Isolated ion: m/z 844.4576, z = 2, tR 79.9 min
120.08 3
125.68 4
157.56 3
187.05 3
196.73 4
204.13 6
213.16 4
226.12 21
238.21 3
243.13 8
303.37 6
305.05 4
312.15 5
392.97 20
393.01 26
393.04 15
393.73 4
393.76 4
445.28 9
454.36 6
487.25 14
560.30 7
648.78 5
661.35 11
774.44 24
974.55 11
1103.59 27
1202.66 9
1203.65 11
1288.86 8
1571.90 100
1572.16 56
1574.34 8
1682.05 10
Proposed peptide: GSVLEVESLLTDLQGK, 0.99
Molecular formula: C73H126N18O27
Calculated mass: 1686.9040 Da
Matched intensity: 27%
Bond coverage: 8 of 15
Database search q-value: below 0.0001
Protein: Transforming growth factor-beta-induced protein ig-h3 (A0A3Q0KT37)
Residues: 597-612
Observed mass: 1686.901 Da
Explained peaks: 204.13 y2, 445.28 y4, 560.30 y5, 661.35 y6, 774.44 y7, 974.55 y9, 1103.59 y10, 1202.66 y11, 226.12 b3-H2O

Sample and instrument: The sample was obtained from Schistosoma mansoni. Proteolysis: trypsin. The instrument in this experiment was Q Exactive HF.